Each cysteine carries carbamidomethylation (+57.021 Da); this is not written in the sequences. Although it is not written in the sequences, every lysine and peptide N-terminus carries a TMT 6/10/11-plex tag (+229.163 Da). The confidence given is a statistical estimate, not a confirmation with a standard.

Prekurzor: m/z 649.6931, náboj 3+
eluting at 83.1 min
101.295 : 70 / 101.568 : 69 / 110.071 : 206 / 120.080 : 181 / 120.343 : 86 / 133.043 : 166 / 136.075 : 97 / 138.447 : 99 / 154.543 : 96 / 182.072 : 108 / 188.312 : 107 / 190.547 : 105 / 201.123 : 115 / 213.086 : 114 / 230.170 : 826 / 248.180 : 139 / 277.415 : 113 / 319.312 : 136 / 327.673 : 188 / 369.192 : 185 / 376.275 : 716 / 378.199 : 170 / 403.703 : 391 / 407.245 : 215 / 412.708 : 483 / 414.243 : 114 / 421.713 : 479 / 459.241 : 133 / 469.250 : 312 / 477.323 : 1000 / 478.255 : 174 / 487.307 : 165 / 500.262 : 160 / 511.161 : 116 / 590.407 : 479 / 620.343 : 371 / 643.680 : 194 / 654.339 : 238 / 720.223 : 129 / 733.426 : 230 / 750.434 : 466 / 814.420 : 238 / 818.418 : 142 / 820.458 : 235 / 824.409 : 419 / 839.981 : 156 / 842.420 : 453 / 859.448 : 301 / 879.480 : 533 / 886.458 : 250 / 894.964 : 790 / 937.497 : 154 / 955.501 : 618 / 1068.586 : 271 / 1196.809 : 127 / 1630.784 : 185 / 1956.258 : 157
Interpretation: HATDTSLIECLTK [very high]
PTMs: only the fixed ones | Monoisotopic mass: 1946.0549 Da | Intensity explained: 59% | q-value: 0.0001 | Stretches of unproven order: H1-D4
Assignments:
  376.275 y1
  477.323 y2
  590.407 y3
  750.434 y4
  879.480 y5
  654.339 b4
  327.673 b4 2+
  378.199 b5 2+
  842.420 b6
  421.713 b6 2+
  955.501 b7
  478.255 b7 2+
  1068.586 b8
  369.192 b5-H2O 2+
  824.409 b6-H2O
  412.708 b6-H2O 2+
  937.497 b7-H2O
  469.250 b7-H2O 2+
  814.420 a6
  201.123 internal-SL
  110.071 H immonium
  133.043 C(cam) immonium
  230.170 whole tag

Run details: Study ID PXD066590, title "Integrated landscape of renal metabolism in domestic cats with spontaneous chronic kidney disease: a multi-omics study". Organism of origin: Felis catus. Experimental condition: material: kidney medulla. The digesting enzyme was trypsin. The instrument in this experiment was Orbitrap Fusion Lumos.